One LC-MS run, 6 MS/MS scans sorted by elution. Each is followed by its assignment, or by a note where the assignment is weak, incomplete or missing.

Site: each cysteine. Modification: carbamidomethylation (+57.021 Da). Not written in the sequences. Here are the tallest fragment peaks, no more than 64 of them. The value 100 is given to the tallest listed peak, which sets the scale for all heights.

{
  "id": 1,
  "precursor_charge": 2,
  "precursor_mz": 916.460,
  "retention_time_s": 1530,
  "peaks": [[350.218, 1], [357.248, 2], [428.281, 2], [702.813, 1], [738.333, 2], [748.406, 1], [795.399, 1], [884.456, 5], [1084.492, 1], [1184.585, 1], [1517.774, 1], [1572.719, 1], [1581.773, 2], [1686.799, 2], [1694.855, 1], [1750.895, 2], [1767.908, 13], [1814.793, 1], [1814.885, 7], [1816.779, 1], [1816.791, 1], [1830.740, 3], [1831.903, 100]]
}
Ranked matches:
1) HLVANNVAM(ox)AHDDAPLK (prob. 0.90)
Cleavages seen: 8 of 16 | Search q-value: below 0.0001 | Source protein: Vitellogenin-like (LOC113039913, A0A6P6J7D4)
What each peak is: 350.218: b3, 357.248: y3, 428.281: y4, 702.813: b13²⁺, 738.333: b14²⁺, 748.406: b7, 795.399: y7, 884.456: p-CH4SO²⁺, 1084.492: y10, 1572.719: b15, 1581.773: y15, 1694.855: y16, 1831.903: p

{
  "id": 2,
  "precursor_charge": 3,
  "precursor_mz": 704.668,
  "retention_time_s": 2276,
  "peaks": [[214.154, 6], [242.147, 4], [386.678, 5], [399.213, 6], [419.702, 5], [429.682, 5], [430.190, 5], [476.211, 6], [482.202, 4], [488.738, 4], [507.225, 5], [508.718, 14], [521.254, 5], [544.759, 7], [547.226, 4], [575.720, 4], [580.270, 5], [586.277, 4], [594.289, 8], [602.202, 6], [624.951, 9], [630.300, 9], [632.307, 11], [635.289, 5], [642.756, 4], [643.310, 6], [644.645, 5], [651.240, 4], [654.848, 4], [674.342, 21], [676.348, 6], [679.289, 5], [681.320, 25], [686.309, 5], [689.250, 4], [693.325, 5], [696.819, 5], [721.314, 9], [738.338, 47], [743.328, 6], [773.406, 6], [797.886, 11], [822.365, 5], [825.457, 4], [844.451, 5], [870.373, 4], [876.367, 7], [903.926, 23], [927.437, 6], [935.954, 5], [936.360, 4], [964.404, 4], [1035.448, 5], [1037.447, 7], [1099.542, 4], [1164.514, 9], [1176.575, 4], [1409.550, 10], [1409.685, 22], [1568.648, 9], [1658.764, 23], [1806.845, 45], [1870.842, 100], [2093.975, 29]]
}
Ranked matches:
1) QLPDGSFKEDSAVGSSGM(ox)VGK (prob. 0.90)
Cleavages seen: 5 of 20 | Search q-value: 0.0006
What each peak is: 214.154: a2, 242.147: b2, 580.270: b6-H2O, 594.289: y6, 674.342: y8-CH4SO, 681.320: y7, 721.314: y8-NH3, 738.338: y8, 773.406: y9-CH4SO, 844.451: y10-CH4SO, 1658.764: y17, 1806.845: y19-CH4SO, 1870.842: y19

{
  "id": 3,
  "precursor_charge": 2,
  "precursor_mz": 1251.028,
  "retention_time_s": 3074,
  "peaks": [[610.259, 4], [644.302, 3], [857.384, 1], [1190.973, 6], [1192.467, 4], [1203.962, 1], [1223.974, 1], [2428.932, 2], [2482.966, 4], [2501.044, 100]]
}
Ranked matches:
1) NKEEEQYSCFATSAPDPEYVH (prob. 0.60)
What each peak is: 644.302: y5, 2501.044: p

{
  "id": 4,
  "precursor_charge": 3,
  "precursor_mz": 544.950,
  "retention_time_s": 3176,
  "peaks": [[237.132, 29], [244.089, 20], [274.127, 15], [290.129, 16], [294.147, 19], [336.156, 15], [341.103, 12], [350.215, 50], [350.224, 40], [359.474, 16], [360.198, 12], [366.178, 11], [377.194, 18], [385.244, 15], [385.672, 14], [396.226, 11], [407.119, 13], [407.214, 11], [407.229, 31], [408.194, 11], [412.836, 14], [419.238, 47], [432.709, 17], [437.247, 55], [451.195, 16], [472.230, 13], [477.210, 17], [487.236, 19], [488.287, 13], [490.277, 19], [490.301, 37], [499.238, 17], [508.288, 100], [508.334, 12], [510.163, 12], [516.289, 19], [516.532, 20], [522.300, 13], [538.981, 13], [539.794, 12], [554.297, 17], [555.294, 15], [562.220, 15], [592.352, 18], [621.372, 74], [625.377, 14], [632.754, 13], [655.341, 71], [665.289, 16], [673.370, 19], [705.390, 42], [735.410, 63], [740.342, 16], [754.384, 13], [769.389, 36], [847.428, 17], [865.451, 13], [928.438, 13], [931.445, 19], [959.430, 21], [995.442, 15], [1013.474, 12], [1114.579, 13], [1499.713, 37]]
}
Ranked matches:
1) VHLSAINENTFLM(ox)K (prob. 0.99)
Cleavages seen: 11 of 13 | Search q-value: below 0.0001 | Source protein: Vitellogenin (LOC113039914, A0A6P6J2U4)
What each peak is: 237.132: b2, 244.089: int. NE, 294.147: y2, 350.215: b3, 385.244: int. LSAI, 407.229: y3, 408.194: int. FLM(ox), 419.238: b4-H2O, 437.247: b4, 490.277: b5-H2O, 490.301: y4-CH4SO, 508.288: b5, 554.297: y4, 621.372: b6, 655.341: y5, 705.390: y6-CH4SO, 735.410: b7, 769.389: y6, 847.428: b8-NH3, 995.442: y8-NH3

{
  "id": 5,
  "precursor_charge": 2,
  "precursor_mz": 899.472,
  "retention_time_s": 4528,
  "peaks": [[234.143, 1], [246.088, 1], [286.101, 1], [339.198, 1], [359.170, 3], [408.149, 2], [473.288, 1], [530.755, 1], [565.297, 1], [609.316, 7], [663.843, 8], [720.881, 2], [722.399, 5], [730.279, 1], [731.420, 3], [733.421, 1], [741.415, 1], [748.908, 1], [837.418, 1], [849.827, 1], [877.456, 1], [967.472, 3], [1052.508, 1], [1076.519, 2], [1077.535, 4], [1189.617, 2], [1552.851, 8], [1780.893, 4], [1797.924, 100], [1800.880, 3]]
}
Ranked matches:
1) NMLLHLDETPAQFIR (prob. 0.99)
Cleavages seen: 7 of 14 | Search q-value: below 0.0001
What each peak is: 246.088: b2, 359.170: b3, 609.316: b5, 663.843: y11²⁺, 722.399: b6, 731.420: y6, 837.418: b7, 1076.519: y9, 1189.617: y10, 1552.851: y13, 1797.924: p

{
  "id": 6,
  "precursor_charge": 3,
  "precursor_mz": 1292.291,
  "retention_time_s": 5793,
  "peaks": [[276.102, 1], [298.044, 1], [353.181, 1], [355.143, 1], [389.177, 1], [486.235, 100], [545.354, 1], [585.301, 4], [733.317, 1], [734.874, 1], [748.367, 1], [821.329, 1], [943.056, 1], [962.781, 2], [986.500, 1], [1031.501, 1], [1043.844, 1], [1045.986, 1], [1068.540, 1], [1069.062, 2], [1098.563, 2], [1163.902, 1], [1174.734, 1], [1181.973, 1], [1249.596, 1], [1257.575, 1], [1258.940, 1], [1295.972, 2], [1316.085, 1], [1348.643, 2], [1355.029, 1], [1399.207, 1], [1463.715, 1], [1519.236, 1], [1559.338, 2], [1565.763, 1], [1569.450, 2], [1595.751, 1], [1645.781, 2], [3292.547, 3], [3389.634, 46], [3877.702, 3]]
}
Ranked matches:
1) (pyro)-QGLAVQDLKPAVVEVYDYYKPSDSFETTYVPPCL (prob. 0.60)
What each peak is: 353.181: b4, 355.143: int. PPC, 486.235: y4, 585.301: y5, 748.367: y6, 986.500: b18²⁺, 1645.781: b29²⁺, 3389.634: b30

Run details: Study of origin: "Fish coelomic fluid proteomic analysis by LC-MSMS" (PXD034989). The protease here was trypsin. Instrument: timsTOF Pro.